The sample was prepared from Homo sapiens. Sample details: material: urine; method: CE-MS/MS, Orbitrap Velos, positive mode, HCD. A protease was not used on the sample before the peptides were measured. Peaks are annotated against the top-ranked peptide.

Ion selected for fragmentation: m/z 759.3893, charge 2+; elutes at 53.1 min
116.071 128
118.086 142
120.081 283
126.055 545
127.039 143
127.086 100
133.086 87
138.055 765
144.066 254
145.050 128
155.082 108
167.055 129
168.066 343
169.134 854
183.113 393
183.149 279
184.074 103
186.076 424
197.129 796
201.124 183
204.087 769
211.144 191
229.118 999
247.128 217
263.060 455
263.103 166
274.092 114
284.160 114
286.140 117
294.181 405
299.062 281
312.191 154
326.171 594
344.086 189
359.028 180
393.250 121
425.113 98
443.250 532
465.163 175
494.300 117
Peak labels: y(1) = 118.086, y(2) = 247.128, y(4) = 443.250, b(2) = 263.103, b(4) = 465.163, y(2)-H2O = 229.118, int PIT-H2O = 294.181, int PIT = 312.191, int DPI = 326.171, imm(F) = 120.081
Best hit: FDSDPITVTVPVEV (0.90)
Formula: C69H108N14O24
Calculated mass: 1516.7661 Da
Share of listed intensity explained: 30%
Backbone bonds with an ion: 5 of 13
From protein: Clusterin (CLU, P10909)
Position in protein: 410-423
Neutral mass: 1516.764 Da
Order not fixed by the main ion series: F1-D2, S3-D4, P5-V10, P11-V12